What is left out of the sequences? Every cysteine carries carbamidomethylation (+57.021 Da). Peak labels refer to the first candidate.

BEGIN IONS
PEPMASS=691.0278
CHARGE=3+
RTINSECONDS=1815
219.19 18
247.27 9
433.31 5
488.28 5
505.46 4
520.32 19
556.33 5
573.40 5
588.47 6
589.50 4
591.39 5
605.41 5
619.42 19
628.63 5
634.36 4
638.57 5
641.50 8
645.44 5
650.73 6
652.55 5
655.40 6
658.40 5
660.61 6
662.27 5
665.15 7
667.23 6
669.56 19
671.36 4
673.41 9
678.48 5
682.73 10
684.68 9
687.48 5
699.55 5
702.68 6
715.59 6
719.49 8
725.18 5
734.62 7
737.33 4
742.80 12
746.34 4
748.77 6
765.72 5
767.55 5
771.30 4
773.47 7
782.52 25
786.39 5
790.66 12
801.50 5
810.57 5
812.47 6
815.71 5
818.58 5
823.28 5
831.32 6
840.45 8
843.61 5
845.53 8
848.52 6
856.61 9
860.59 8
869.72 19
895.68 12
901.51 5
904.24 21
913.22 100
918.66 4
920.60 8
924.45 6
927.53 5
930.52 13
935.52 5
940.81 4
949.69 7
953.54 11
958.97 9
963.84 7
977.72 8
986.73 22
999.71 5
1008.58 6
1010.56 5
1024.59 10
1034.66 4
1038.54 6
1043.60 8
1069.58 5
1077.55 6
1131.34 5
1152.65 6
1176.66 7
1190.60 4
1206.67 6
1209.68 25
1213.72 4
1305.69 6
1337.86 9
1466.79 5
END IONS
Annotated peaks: 433.31 (y5), 520.32 (y6 +S), 619.42 (y7 +V), 782.52 (y8 +Y), 895.68 (y9 +L), 1024.59 (y10 +E), 1152.65 (y11 +Q), 1209.68 (y12 +G), 1337.86 (y13 +K), 669.56 (y13(2+)), 1466.79 (y14 +E), 790.66 (y15(2+) +L), 869.72 (y17(2+) +GT), 913.22 (y18(2+) +S), 986.73 (y19(2+) +F), 247.27 (b2 +VF), 1176.66 (b11), 645.44 (b12(2+) +L), 848.52 (b16(2+)), 904.24 (y18-18(2+)), 845.53 (b8-17), 219.19 (a2)
Candidate sequences:
  VFSGTLEKGQELYVSGTAGK, probability 0.99
Modified residues: none; Mass error: -0.9 ppm

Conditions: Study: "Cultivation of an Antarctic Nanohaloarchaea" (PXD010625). Sample conditions: run type: fraction series; organism: Candidatus Nanohaloarchaeum antarcticus with Halorubrum lacusprofundi (enrichment co-culture); material: cells (whole cell protein extract); extract: SDS-PAGE gel slice, in-gel trypsin digest; fraction: gel slice 95-175 kDa. Cleavage enzyme: trypsin. Acquisition instrument: Orbitrap Fusion Lumos. Fragment masses are of low resolution, good to about 0.5 m/z.